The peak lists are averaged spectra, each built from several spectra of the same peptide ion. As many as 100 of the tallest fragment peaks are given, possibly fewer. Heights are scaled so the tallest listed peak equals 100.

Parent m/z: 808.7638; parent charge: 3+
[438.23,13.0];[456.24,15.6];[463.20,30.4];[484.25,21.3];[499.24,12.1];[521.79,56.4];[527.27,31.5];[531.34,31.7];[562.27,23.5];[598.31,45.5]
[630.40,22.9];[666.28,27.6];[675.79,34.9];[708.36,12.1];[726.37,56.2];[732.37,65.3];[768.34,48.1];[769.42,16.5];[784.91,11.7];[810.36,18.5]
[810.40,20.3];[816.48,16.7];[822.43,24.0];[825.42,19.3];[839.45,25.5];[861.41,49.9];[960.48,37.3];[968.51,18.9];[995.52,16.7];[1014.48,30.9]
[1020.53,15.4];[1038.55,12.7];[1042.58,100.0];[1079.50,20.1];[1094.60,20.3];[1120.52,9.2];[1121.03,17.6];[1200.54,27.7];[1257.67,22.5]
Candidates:
  EVVQAAQLQAEGGTPEWVTAIVK - 0.99
Mods: none
Molecular formula: C108H174N28O35
Share of listed intensity explained: 47%
Bonds covered: 11 of 22
Order not shown by the fragments: E1-Q4, Q9-A10, G12-T14, P15-E16, T19-K23
Ions assigned:
* 1042.58 = y9
* 521.79 = y9^2
* 726.37 = b7
* 598.31 = b6
* 531.34 = y5
* 527.27 = b5
* 839.45 = b8
* 822.43 = b8-NH3
* 630.40 = y6
* 1257.67 = y12
* 816.48 = y7
* 456.24 = b4
* 1020.53 = b10-H2O
* 438.23 = b4-H2O
* 1038.55 = b10
* 708.36 = b7-H2O
* 784.91 = y15-NH3^2

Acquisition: The sample comes from Zea mays. Which fragmentation method? CID.